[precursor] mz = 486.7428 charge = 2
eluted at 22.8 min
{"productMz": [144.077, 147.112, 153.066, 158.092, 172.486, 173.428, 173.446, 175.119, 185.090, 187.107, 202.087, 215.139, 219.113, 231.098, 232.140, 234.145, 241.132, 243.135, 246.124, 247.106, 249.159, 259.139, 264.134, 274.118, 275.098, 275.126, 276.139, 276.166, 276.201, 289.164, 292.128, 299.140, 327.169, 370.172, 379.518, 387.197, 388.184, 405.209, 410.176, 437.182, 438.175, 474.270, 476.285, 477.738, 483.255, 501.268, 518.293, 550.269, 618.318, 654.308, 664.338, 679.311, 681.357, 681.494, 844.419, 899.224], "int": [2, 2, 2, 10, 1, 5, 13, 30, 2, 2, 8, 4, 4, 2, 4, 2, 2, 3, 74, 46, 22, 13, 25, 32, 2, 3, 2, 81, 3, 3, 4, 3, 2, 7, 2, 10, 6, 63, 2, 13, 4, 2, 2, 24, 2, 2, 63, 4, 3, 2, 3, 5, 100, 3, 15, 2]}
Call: QYYIETR (confidence 0.99)
Calculated monoisotopic mass: 971.4712 Da; Bond coverage: 6 of 6; Organism: Clostridioides difficile; Measured neutral mass: 971.471 Da; Residues whose order the peaks leave open: none
Annotated peaks:
mz,ion
158.092,y1-NH3
175.119,y1
215.139,internal IE-CO
231.098,internal ET
243.135,internal IE
259.139,y2-NH3
264.134,a2
274.118,b2-H2O
276.166,y2
292.128,b2
387.197,y3-H2O
388.184,y3-NH3
405.209,y3
437.182,b3-H2O
477.738,prec-H2O^2
501.268,y4-NH3
518.293,y4
550.269,b4-H2O
679.311,b5-H2O
681.357,y5
844.419,y6

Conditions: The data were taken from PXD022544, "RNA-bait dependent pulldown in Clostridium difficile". In terms of species, the sample is from Clostridioides difficile 630. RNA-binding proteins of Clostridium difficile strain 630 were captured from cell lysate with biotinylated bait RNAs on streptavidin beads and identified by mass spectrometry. The sample: strain: 630; material: cell lysate; extract: RNA-bait pull-down eluate (streptavidin beads). The enzyme used for digestion was trypsin. Instrument: Orbitrap Fusion; fragmentation: HCD.